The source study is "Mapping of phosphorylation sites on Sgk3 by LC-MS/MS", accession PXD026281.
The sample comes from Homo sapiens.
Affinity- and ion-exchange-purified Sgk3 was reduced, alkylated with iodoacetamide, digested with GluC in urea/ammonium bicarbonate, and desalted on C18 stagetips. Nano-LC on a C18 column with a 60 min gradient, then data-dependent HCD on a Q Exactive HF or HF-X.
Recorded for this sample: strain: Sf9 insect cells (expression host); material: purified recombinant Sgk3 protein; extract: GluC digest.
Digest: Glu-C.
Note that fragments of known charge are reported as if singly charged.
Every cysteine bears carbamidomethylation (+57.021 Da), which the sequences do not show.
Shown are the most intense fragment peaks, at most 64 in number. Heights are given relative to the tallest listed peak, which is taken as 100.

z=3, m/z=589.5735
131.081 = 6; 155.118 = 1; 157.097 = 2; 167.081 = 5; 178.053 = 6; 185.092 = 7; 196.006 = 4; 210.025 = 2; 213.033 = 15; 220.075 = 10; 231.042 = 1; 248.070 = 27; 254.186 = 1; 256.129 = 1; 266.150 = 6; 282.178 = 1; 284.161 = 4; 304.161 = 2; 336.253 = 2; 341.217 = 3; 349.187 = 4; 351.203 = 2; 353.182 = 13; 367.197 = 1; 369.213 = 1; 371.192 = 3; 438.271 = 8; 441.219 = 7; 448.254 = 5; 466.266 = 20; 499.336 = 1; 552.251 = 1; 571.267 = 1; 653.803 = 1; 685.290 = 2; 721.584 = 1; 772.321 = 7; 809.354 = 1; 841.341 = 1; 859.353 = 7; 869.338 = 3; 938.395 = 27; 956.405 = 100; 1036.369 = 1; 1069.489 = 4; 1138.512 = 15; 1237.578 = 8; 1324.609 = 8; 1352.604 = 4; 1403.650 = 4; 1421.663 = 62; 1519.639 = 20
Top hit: SCPSVS[+79.9663]IPSSDEHRE
Probability correct: 0.90
Could also be: SCPS[+79.9663]VSIPSSDEHRE (confidence 0.10)
Modified residues: phosphorylation on S6
Molecular formula: C67H108N21O31PS
Matched intensity: 73%
Protein match: Serine/threonine-protein kinase Sgk3 (SGK3, Q96BR1)
Order not fixed by the main ion series: S1-C2, P3-S6, D11-E12, R14-E15
Labelled peaks for the leading candidate:
  956.405 y8
  1421.663 y13-H3PO4
  248.070 b2
  938.395 y8-H2O
  1519.639 y13
  1138.512 y10-H3PO4
  220.075 a2
  1237.578 y11-H3PO4
  1324.609 y12-H3PO4
  772.321 y6
  185.092 internal PS
  441.219 y3
  859.353 y7
  266.150 internal PSV-H2O
  167.081 internal PS-H2O
  1069.489 y9
  284.161 internal PSV
  157.097 internal PS-CO
  304.161 y2
  685.290 y5
  552.251 y4-H2O
  841.341 y7-H2O